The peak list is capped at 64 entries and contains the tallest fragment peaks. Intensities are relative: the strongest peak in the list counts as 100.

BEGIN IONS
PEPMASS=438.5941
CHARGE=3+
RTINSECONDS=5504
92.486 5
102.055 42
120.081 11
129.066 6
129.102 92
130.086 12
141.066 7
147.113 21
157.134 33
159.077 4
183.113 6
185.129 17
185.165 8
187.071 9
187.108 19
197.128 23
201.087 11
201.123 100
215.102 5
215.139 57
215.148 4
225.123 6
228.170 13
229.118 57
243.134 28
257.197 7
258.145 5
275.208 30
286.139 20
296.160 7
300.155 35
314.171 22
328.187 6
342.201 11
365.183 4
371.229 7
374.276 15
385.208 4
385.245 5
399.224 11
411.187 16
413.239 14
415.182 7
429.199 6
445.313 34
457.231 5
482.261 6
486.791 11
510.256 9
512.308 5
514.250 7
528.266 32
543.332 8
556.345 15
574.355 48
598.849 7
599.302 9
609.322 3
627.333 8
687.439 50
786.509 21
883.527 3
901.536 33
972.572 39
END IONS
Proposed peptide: EGLEGLVLKDLK
Match confidence: strong
Modified residues: none; Monoisotopic mass: 1312.7602 Da; Cleavages seen: 5 of 11; Source protein: DNA ligase (lig3, A0A8C4HKV2); Location: 654-665; Protein's organism: Dicentrarchus labrax; Order taken from the database: E1-G2, G5-L6, V7-L11
Marked peaks: 102.055: a1 | 129.102: y1-H2O | 130.086: y1-NH3 | 147.113: y1 | 159.077: a2 | 187.071: b2 | 300.155: b3 | 411.187: b4-H2O | 429.199: b4 | 599.302: b6

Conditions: The sample is from Dicentrarchus labrax. Digestion enzyme: trypsin. Spectra were acquired on Q Exactive.